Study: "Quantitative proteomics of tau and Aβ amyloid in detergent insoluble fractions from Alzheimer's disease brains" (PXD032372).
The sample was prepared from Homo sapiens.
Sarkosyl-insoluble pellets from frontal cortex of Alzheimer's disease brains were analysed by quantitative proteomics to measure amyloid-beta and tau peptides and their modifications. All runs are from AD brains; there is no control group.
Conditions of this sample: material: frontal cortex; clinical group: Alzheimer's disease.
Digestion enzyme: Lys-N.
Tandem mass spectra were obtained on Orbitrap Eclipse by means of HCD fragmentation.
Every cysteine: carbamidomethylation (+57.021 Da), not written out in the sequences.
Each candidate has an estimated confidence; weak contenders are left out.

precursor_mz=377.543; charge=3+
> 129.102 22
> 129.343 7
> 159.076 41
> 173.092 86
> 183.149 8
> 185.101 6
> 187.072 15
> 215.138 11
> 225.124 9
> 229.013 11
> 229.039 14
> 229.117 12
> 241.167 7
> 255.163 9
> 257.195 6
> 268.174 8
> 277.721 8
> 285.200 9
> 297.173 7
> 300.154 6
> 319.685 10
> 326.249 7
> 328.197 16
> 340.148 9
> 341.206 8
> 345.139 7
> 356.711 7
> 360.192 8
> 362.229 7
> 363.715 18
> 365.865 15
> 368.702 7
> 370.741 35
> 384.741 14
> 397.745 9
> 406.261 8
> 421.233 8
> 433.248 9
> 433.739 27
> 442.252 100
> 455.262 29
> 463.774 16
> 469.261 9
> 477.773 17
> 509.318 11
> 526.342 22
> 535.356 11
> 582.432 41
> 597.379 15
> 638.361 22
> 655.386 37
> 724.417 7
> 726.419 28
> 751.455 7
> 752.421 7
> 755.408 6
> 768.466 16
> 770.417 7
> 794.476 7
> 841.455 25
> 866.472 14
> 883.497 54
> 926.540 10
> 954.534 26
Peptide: KRLQELDAAS
Est. probability: 99%
Modifications: none; Molecular formula: C47H83N15O17; Share of listed intensity explained: 49%; Bonds covered: 6 of 9; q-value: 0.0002; From protein: Clathrin light chain B (CLTB, P09497); Protein positions: 112-121; Species: Homo sapiens; Precursor neutral mass: 1129.607 Da; Stretches of unproven order: K1-R2, L3-Q4, A9-S10
Annotated peaks: {"b7^2+": 442.252, "b7": 883.497, "y2-18": 159.076, "b5": 655.386, "b7-17^2+": 433.739, "b8": 954.534, "b5-17": 638.361, "b4": 526.342, "b8^2+": 477.773, "b5^2+": 328.197, "b6": 768.466, "int(DA)": 187.072, "b7-17": 866.472, "b6^2+": 384.741, "int(LD)": 229.117, "b4-17": 509.318, "b5-17^2+": 319.685, "a8": 926.540, "b8-17^2+": 469.261, "b4-17^2+": 255.163, "b7-18^2+": 433.248, "b2": 285.200, "b2-17": 268.174, "b6-17": 751.455, "y4-18": 345.139, "int(LDA)": 300.154}